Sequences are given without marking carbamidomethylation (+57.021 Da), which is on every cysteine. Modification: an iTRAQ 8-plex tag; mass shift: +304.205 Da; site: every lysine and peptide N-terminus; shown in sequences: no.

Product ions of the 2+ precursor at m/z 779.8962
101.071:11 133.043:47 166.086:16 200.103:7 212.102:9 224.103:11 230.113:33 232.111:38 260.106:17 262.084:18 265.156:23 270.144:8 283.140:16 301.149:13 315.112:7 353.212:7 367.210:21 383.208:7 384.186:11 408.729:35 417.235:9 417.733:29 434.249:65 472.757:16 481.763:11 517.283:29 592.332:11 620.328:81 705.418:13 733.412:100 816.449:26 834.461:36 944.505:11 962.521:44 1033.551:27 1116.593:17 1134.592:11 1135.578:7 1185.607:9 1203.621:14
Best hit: EWITQATCVF (prob. 0.99)
Modified residues: only the fixed ones
Elemental formula: C64[13C]7H107N16[15N]O20S
Backbone bonds with an ion: 9 of 9
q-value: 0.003
Protein match: Putative carboxypeptidase A1-like (C7M84_005109, A0A3R7QEK8)
Taxon: Penaeus vannamei
Specificity: one end was not made by the enzyme
Assignments: b3 = 733.412 | b2 = 620.328 | b1 = 434.249 | C(cam) immonium = 133.043 | b5 = 962.521 | int. CV-CO = 232.111 | b4 = 834.461 | int. TQ = 230.113 | b6 = 1033.551 | b4-H2O = 816.449 | y2 = 265.156 | int. TC = 262.084 | b7-H2O = 1116.593 | int. CV = 260.106 | int. TQA-H2O = 283.140 | y1 = 166.086 | int. TQA = 301.149 | a3 = 705.418 | b5-H2O = 944.505 | a2 = 592.332 | b7 = 1134.592 | Q immonium = 101.071 | int. TQ-H2O = 212.102 | int. QA = 200.103

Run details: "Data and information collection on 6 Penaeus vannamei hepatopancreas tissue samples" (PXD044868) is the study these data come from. In terms of species, the sample is from Penaeus vannamei. Experimental condition: material: hepatopancreas; treatment: white spot syndrome virus infection; time: 12 h post infection. Protease: trypsin. The mass spectrometer used for acquisition was Q Exactive HF.